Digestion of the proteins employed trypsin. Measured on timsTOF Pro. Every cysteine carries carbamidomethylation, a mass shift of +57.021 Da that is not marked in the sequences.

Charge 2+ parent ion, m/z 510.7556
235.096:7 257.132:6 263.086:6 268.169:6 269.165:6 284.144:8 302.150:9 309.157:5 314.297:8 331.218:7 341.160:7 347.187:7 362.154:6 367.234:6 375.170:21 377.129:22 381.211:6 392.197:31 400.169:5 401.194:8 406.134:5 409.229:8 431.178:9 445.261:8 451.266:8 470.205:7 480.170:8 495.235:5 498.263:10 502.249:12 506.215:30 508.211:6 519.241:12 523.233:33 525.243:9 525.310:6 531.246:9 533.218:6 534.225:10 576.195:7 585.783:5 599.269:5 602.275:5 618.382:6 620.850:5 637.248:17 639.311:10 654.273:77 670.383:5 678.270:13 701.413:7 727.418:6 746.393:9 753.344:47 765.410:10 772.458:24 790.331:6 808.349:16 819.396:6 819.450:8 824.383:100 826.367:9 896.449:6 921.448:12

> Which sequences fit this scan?
VPAVMMNMK (prob. 0.99)

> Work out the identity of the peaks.
392.197 → y3
523.233 → y4
654.273 → y5
753.344 → y6
824.383 → y7
921.448 → y8
268.169 → b3
367.234 → b4
375.170 → y3-17
506.215 → y4-17
637.248 → y5-17
502.249 → precursor-17^2
235.096 → int MM-28
263.086 → int MM
362.154 → int VMM
377.129 → int MMN

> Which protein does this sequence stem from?
Thyroxine-binding globulin (LOC116065880, A0A8C9YIC8, Sander lucioperca), residues 242 to 250.

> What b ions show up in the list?
b3 and b4.

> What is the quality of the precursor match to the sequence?
Calculation gives m/z 510.7556, hence an error of 0.0 ppm.